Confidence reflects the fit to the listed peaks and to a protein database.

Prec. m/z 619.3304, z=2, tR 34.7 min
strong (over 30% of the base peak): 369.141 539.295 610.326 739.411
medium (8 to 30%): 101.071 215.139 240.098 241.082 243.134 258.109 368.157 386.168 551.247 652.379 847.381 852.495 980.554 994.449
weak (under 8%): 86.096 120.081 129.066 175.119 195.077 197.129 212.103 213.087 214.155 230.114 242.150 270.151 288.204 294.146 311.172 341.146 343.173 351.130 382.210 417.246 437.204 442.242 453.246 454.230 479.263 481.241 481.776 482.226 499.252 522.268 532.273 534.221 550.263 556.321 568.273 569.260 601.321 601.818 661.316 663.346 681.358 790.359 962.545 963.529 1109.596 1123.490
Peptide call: [Gln->pyro-Glu]-QEQLSIPVNAR
Match probability: 65%
Close rivals: [Gln->pyro-Glu]-QEQISIPVNAR [30%]
Leucine and isoleucine cannot be told apart here.
Measured neutral mass: 1236.646 Da
Labelled peaks, assuming the first: y1 175.119; y5 556.321; b2 241.082; b3 369.141; b4 482.226; b5 569.260; y3-NH3 343.173; y4-NH3 442.242; y5-NH3 539.295; y5-NH3²⁺ 270.151; y6-NH3 652.379; y7-NH3 739.411; y8-NH3 852.495; y9-NH3 980.554; y10-NH3 1109.596; b3-H2O 351.130; b5-H2O 551.247; a2 213.087; a3 341.146; a4 454.230; p-H2O²⁺ 610.326; internal-PV 197.129; internal-QL-CO 214.155; internal-EQ-CO 230.114; internal-EQ-H2O 240.098; internal-QL 242.150; internal-EQ 258.109; internal-PVN 311.172; internal-PVNA 382.210; immonium L/I 86.096; immonium Q 101.071
Looks chimeric with: IEFGEEDELR, 2+, precursor 618.79. Ions: b2 243.134; y2 288.204; y3 417.246; y4 532.273; y5 661.316; y6 790.359; y7 847.381; y8 994.449; y9 1123.490

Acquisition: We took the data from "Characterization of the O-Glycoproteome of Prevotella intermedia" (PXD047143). The material is from Prevotella intermedia ATCC 25611 = DSM 20706. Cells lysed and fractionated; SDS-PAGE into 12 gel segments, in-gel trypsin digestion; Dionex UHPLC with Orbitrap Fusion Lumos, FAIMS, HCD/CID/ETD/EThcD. Sample conditions: strain: ATCC 25611. Protease used: trypsin. Measurements were performed with Orbitrap Fusion Lumos as the instrument.